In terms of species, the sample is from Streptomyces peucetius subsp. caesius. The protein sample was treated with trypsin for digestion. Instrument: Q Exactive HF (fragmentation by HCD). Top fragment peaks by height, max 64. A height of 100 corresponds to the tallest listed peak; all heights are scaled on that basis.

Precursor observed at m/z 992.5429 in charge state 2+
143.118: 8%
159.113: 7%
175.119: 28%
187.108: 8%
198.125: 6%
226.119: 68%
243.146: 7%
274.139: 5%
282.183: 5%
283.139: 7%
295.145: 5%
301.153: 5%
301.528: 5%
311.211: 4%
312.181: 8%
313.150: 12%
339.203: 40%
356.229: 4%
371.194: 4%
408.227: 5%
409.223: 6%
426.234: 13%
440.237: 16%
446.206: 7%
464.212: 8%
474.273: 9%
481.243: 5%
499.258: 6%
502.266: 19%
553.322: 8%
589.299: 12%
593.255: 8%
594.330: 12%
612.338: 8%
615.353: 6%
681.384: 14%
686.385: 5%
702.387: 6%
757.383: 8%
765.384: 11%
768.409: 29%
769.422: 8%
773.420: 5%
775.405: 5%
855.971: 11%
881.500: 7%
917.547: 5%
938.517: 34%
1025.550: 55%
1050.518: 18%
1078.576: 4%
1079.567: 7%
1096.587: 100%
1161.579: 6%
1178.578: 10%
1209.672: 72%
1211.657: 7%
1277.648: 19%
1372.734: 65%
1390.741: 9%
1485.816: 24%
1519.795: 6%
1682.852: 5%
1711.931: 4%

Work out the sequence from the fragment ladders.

Since the precursor at m/z 992.5429 has charge 2+, its neutral mass is 1983.071 Da.

y ions in order from the C-terminus, measured from water plus a proton (19.018):
y1 175.119: +156.101 = R
y2 312.181: +137.062 = H
y3 440.237: +128.056 = Q
y4 553.322: +113.085 = L/I
y(n) 681.384: +128.062 = a gap consistent with Q, or A + G
y(n) 768.409: +87.025 = S
y(n) 881.500: +113.091 = L/I
y(n) 938.517: +57.017 = G
y(n) 1025.550: +87.033 = S
y(n) 1096.587: +71.037 = A
y(n) 1209.672: +113.085 = L/I
y(n) 1372.734: +163.062 = Y
y(n) 1485.816: +113.082 = L/I
From the last y ion to the intact peptide (MH+): 498.26 = an unread stretch

b series read N-terminus first; origin at a proton (1.007):
b2 187.108: +186.101 = a gap consistent with S + V
b3 274.139: +87.031 = S
b4 371.194: +97.055 = P
b5 499.258: +128.064 = Q
b6 612.338: +113.080 = L/I
b7 775.405: +163.067 = Y

From these steps alone: [186.101 Da]SPQLYLASGLS[128.062 Da]LQHR. I and L are not distinguished.

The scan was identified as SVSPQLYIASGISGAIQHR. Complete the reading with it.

- SV: calculated 186.100, observed 186.101
- GA: calculated 128.059, observed 128.062
The peptide's calculated mass is 1983.054 Da.

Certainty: highly likely
Peaks accounted for:
159.113  a2
175.119  y1
187.108  b2
198.125  int. PQ-CO
226.119  int. PQ
274.139  b3
312.181  y2
313.150  int. SPQ
339.203  int. PQL
371.194  b4
426.234  int. SPQL
440.237  y3
481.243  b5-H2O
499.258  b5
502.266  int. PQLY
553.322  y4
594.330  b6-H2O
612.338  b6
615.353  int. PQLYI
681.384  y6
686.385  int. PQLYIA
757.383  b7-H2O
768.409  y7
775.405  b7
855.971  y16²⁺
881.500  y8
938.517  y9
1025.550  y10
1078.576  y11-H2O
1079.567  y11-NH3
1096.587  y11
1209.672  y12
1372.734  y13
1485.816  y14
Further peaks fit a co-eluting peptide: DGKYEIVQGLDINEFSR, 2+, precursor 992.00. Ions: b3 301.153, y3 409.223, b4 464.212, b5 593.255, y9 1050.518, y10 1178.578, y11 1277.648, y12 1390.741, y14 1682.852